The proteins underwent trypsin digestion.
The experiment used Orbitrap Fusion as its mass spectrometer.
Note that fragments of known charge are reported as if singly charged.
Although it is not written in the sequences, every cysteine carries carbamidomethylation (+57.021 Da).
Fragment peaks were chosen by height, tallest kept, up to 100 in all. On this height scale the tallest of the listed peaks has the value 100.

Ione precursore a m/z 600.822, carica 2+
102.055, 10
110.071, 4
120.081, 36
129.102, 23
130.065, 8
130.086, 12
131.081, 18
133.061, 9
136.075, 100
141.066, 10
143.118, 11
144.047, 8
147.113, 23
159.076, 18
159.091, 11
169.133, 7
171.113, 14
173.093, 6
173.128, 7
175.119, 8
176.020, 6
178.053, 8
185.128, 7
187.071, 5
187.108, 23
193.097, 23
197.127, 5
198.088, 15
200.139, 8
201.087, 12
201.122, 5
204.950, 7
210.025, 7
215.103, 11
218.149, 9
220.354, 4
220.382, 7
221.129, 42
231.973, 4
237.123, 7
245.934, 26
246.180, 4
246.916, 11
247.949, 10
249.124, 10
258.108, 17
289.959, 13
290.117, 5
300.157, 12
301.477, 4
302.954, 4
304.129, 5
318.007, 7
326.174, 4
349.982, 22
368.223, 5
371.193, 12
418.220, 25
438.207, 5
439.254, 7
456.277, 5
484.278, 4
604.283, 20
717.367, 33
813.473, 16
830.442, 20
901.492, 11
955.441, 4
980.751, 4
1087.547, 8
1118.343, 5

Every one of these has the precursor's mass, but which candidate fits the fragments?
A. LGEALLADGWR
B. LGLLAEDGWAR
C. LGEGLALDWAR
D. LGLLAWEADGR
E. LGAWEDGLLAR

It is A, LGEALLADGWR.

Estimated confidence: 0.99
Peak identities:
  102.055 imm E
  143.118 a2
  159.091 imm W
  171.113 b2
  175.119 y1
  258.108 int GEA
  300.157 b3
  371.193 b4
  418.220 y3
  484.278 b5
  604.283 y5
  717.367 y6
  830.442 y7
  901.492 y8
  1087.547 y10